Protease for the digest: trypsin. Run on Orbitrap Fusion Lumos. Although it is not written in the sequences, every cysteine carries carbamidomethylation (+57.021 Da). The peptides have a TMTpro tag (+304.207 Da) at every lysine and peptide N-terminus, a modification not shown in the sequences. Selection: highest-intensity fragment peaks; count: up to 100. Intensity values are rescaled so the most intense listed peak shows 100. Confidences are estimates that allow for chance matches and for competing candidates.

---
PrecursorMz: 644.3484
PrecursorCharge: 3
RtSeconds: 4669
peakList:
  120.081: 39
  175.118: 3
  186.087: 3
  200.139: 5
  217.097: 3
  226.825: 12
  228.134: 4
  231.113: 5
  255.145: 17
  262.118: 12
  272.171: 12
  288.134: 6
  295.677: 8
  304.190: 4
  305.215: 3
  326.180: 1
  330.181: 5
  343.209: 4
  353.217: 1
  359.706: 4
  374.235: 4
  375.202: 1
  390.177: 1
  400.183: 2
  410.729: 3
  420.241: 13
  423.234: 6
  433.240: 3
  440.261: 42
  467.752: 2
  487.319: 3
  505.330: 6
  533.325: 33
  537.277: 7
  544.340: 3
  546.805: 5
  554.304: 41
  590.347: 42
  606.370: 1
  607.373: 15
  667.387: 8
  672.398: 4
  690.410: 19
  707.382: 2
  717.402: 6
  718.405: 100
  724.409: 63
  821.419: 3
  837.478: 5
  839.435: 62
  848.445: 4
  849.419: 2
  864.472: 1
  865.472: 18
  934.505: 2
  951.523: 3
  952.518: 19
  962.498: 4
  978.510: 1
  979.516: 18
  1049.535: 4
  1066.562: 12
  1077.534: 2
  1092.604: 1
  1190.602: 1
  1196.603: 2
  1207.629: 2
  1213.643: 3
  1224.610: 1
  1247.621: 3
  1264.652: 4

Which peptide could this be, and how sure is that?
S[Formyl]LGQFNLDGINPAPR
Match confidence: 90%

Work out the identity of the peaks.
718.405 b4+
724.409 y7+
839.435 y8+
440.261 y4+
590.347 b3+
554.304 y5+
120.081 immonium F
533.325 b2+
952.518 y9+
690.410 a4+
865.472 b5+
979.516 b6+
255.145 y2-NH3+
420.241 b1+
262.118 int(FN)
1066.562 y10+
272.171 y2+
667.387 y6+
537.277 y5-NH3+
505.330 a2+
423.234 y4-NH3+
200.139 int(NL-CO)
837.478 a5+
1049.535 y10-NH3+
228.134 int(NL)
962.498 b6-NH3+
1264.652 b9+
343.209 y3+
848.445 b5-NH3+
186.087 int(GQ)
175.118 y1+
821.419 y8-H2O+
1247.621 b9-NH3+
951.523 a6+
305.215 tag ion
934.505 y9-H2O+
1196.603 y11-NH3+
400.183 int(NLDG)
707.382 y7-NH3+
1207.629 b8+
1092.604 b7+
390.177 int(QFN)
375.202 int(FNL)
1190.602 b8-NH3+
326.180 y3-NH3+